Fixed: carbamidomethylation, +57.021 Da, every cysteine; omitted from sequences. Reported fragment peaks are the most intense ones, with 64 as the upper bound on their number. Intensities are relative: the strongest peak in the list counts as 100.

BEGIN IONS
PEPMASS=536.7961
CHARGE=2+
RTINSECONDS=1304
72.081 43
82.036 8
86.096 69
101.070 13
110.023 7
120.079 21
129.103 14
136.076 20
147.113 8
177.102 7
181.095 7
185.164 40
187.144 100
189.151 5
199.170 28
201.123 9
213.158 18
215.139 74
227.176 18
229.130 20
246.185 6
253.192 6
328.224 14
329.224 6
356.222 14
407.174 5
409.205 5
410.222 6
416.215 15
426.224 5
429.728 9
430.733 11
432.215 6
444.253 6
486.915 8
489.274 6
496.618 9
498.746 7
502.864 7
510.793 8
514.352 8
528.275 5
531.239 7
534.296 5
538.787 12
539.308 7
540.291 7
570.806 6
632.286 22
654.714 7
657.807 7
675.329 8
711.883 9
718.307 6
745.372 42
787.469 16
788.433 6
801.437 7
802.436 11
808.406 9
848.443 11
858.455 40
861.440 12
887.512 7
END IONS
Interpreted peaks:
- 187.144: a2
- 215.139: b2
- 86.096: immonium L/I
- 745.372: y7
- 858.455: y8
- 632.286: y6
- 227.176: int. LL
- 416.215: y4
- 328.224: b3
- 129.103: y1-18
- 429.728: y8^2
- 147.113: y1
- 531.239: y5
- 528.275: precursor-17^2
Top candidate: TLLLTDGPDK (prob. 0.99)
PTMs: none
Chemical formula: C47H81N11O17
Calculated mass: 1071.5812 Da
Precursor error: -3.3 ppm
Share of listed intensity explained: 45%
Bonds covered: 6 of 9
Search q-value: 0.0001
Stretches of unproven order: T1-L2, G7-D9

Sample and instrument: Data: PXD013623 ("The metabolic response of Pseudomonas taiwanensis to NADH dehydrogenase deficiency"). Taxonomy: Pseudomonas taiwanensis. The sample: strain: VLB120; material: cells. The protease here was trypsin. Run on 6550 iFunnel Q-TOF LC/MS.